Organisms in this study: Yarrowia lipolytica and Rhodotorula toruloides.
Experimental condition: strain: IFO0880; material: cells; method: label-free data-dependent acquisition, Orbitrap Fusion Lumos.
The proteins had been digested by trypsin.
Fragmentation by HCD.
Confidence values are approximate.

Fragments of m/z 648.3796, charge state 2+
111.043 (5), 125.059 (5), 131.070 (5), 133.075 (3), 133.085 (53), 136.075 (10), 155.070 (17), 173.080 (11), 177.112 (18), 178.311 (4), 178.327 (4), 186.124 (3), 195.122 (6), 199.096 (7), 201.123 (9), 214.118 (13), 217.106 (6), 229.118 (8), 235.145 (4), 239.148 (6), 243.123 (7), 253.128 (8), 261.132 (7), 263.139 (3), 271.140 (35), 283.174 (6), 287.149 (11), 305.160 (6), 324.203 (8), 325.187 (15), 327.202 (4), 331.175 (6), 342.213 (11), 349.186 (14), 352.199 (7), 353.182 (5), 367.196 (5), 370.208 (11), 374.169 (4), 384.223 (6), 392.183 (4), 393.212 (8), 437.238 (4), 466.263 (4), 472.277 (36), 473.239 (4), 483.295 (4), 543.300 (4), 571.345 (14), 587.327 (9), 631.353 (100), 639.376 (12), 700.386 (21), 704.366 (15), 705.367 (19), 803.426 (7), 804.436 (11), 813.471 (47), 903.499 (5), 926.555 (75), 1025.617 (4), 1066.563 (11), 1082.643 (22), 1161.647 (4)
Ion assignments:
472.277,y(4)
571.345,y(5) +V
700.386,y(6) +E
813.471,y(7) +I
926.555,y(8) +I
1025.617,y(9) +V
1082.643,y(10) +G
214.118,b(2) +VN
271.140,b(3) +G
370.208,b(4) +V
483.295,b(5) +I
253.128,b(3)-H2O
352.199,b(4)-H2O
353.182,b(4)-NH3
466.263,b(5)-NH3
186.124,a(2)
342.213,a(4)
639.376,precursor-H2O²⁺
384.223,internal NGVI
Ranking:
* VNGVIIEVPVEK: high
PTMs: none
Calculated mass: 1294.7497 Da
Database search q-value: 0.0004
Order not fixed by the main ion series: V1-N2, P9-K12